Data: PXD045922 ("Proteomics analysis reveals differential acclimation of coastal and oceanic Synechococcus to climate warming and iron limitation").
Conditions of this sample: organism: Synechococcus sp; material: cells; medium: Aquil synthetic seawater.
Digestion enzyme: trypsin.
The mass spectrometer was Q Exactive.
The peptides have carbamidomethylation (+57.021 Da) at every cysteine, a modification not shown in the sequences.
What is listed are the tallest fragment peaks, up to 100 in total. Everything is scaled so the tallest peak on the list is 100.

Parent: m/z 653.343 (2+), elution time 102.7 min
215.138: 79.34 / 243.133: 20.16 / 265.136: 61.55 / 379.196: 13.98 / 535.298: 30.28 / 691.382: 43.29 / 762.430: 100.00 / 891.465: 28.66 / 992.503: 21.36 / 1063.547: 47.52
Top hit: ELATEAGVVNFR [secure, 99%]
Calculated mass: 1304.6725 Da | Bond coverage: 6 of 11 | Measured neutral mass: 1304.671 Da
Peaks accounted for:
mz,ion
762.430,y7
215.138,a2
1063.547,y10
691.382,y6
535.298,y4
891.465,y8
992.503,y9
243.133,b2